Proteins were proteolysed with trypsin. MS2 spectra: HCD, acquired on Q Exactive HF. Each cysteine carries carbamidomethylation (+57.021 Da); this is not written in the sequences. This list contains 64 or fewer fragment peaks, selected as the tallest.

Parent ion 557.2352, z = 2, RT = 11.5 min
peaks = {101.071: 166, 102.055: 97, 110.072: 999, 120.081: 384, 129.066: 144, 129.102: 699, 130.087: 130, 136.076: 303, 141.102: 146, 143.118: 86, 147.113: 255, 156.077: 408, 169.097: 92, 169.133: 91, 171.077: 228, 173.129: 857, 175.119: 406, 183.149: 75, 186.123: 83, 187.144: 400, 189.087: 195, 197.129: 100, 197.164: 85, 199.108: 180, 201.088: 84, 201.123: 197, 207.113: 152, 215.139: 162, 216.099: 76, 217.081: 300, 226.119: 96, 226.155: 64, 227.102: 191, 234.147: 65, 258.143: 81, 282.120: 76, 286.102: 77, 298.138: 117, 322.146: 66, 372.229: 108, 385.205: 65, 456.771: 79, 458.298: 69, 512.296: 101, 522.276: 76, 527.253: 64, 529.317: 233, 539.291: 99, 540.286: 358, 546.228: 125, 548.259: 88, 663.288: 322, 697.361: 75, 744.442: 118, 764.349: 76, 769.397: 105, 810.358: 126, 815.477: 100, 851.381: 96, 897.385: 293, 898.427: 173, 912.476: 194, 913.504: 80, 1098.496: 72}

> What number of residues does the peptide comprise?
The peptide has 9 residues.

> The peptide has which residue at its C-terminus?
Arginine, symbol R.

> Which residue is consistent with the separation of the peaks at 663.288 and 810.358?
Gap: 147.070 | Match: phenylalanine (F) | Residue mass: 147.068

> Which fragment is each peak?
120.081: F immonium | 175.119: y1 | 189.087: a2 | 217.081: b2 | 286.102: b3-H2O | 548.259: y4 | 663.288: y5 | 810.358: y6 | 897.385: y7

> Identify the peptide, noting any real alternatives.
  TDSFS(fo)CNVR	90%

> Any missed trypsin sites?
Missed sites: 0.